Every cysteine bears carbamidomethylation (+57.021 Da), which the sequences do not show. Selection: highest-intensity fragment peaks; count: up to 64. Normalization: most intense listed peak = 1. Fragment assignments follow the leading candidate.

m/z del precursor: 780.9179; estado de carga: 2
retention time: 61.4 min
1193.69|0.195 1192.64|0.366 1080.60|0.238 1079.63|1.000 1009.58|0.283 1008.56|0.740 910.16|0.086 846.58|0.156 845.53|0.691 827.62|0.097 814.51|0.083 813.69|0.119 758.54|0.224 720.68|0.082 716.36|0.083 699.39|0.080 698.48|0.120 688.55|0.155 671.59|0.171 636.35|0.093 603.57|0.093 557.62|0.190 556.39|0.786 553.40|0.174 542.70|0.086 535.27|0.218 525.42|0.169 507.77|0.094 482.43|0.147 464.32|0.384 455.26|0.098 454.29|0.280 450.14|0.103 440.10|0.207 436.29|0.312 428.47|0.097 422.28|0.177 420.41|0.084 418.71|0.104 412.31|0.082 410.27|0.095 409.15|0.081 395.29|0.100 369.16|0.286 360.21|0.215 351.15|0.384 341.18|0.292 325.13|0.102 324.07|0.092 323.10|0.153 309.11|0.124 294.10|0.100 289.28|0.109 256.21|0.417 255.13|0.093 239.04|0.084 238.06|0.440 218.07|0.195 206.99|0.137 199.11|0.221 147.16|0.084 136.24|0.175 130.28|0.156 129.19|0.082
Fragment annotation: 1079.63 y11, 556.39 y6, 1008.56 y10, 845.53 y9, 256.21 b3, 351.15 b4-18, 464.32 b5-18, 1192.64 y12, 341.18 a4, 369.16 b4, 1009.58 y10 13C, 454.29 a5, 1080.60 y11 13C, 758.54 y8, 360.21 y4, 218.07 y2, 1193.69 y12 13C, 136.24 immonium Y, 553.40 b6, 525.42 a6, 846.58 y9 13C, 482.43 b5, 698.48 b7-18, 289.28 y3, 147.16 y1, 716.36 b7, 129.19 y1-18
Best hit: GPTLLAYSSDPVAAAK
Chance of being right: 99%
Chemical formula: C70H113N17O23; Theoretical neutral mass: 1559.8195 Da; Error: +1.1 ppm; Backbone bonds with an ion: 11 of 15; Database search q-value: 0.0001; Organism: Methylorubrum extorquens; Precursor neutral mass: 1559.821 Da

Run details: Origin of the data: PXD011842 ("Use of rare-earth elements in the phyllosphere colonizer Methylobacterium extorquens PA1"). The specimen is from Methylorubrum extorquens PA1. Conditions of this sample: strain: PA1; material: bacterial cells; setting: in planta (Arabidopsis thaliana phyllosphere). Proteins were digested with trypsin. Mass spectrometer: Orbitrap Fusion. Fragmentation method: HCD. MS2 resolution: low (0.5 m/z tolerance).